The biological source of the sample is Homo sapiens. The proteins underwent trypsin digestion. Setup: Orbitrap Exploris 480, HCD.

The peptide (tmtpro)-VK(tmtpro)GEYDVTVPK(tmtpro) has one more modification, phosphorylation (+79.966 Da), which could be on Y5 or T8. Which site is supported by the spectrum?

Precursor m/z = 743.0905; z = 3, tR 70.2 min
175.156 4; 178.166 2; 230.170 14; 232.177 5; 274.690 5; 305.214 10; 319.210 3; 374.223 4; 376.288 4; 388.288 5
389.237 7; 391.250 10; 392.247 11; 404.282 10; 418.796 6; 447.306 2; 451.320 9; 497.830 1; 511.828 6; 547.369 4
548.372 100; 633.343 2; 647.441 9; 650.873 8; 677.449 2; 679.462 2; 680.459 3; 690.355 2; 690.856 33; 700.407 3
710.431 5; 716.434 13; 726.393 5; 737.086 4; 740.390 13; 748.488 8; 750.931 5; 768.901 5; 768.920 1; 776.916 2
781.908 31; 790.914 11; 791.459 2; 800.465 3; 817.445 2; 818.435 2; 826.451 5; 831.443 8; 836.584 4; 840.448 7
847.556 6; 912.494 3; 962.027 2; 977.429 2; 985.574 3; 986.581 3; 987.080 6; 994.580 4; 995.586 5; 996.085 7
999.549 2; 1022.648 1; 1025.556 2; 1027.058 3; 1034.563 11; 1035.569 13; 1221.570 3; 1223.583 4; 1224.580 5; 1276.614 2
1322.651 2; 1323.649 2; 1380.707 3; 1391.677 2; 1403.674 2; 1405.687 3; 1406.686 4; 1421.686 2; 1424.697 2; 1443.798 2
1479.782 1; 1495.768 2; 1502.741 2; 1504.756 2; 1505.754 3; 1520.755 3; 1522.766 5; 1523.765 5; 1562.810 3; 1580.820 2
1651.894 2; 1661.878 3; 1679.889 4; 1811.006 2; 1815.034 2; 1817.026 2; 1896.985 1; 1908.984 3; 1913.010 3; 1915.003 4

The site of modification is Y5; the peptide is (tmtpro)-VK(tmtpro)GEY(ph)DVTVPK(tmtpro). It is Y5, and not T8, that fits b6²⁺ at 690.856, b7²⁺ at 740.390 and y4 at 748.488.

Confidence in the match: very high
Interpreted peaks:
274.690  y2²⁺
305.214  whole tag
376.288  a1
404.282  b1
418.796  b2²⁺
447.306  b3²⁺
451.320  y1
511.828  b4²⁺
548.372  y2
633.343  b5²⁺
647.441  y3
690.856  b6²⁺
710.431  p-H3PO4³⁺
737.086  p-H2O³⁺
740.390  b7²⁺
748.488  y4
781.908  b8-H2O²⁺
790.914  b8²⁺
831.443  b9-H2O²⁺
836.584  b2
840.448  b9²⁺
847.556  y5
912.494  y10²⁺
1022.648  b4
1380.707  b6
1391.677  y9
1479.782  b7
1562.810  b8-H2O
1580.820  b8
1651.894  a9
1661.878  b9-H2O
1679.889  b9